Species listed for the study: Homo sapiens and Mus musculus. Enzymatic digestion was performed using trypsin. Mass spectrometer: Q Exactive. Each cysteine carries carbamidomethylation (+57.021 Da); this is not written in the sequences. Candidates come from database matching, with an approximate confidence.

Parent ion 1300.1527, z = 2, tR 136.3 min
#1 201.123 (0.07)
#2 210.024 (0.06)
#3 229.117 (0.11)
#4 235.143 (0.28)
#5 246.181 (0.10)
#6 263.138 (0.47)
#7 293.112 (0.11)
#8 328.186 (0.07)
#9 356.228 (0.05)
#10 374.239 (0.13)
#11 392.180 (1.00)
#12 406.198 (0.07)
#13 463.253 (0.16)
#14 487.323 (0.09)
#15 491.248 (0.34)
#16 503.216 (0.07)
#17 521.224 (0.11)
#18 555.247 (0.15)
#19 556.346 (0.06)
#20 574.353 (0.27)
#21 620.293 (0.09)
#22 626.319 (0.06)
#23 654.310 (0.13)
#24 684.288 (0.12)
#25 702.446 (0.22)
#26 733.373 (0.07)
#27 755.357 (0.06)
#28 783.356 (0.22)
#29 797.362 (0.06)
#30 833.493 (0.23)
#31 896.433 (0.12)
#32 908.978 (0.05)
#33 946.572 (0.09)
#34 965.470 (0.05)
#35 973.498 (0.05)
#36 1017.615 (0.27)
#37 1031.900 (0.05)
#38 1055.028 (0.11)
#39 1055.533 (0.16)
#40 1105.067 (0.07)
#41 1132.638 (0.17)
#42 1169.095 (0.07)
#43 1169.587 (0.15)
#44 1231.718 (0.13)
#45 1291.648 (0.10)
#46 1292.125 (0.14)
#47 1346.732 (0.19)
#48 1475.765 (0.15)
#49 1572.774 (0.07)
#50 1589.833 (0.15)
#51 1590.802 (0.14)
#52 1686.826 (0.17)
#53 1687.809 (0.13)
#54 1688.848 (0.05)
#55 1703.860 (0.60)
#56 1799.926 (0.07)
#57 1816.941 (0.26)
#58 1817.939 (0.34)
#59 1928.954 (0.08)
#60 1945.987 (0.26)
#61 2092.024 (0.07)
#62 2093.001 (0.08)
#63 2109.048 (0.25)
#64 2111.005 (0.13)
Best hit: YVEVYEINNEDVDALMKSLQVK - very strong
Elemental formula: C115H183N27O39S
Calculated mass: 2598.2887 Da
Precursor error: +0.8 ppm
Explained intensity: 85%
Cleavages seen: 19 of 21
Neutral mass: 2598.291 Da
Order not shown by the fragments: Y1-V2, V21-K22
Assigned peaks:
246.181	y2
374.239	y3
487.323	y4
574.353	y5
702.446	y6
833.493	y7
946.572	y8
1017.615	y9
1132.638	y10
1231.718	y11
1346.732	y12
1475.765	y13
1589.833	y14
1703.860	y15
1816.941	y16
908.978	y16(2+)
1945.987	y17
973.498	y17(2+)
2109.048	y18
1055.028	y18(2+)
1169.095	y20(2+)
263.138	b2
392.180	b3
491.248	b4
654.310	b5
783.356	b6
896.433	b7
356.228	y3-H2O
556.346	y5-H2O
1572.774	y14-NH3
1686.826	y15-NH3
1799.926	y16-NH3
1928.954	y17-NH3
2092.024	y18-NH3
235.143	a2
463.253	a4
626.319	a5
755.357	a6
1291.648	parent-NH3(2+)
201.123	internal SL
229.117	internal VE
293.112	internal YE
328.186	internal VEV
406.198	internal YEI
521.224	internal EVYE
1055.533	y18(2+)+i
1169.587	y20(2+)+i
1817.939	y16+i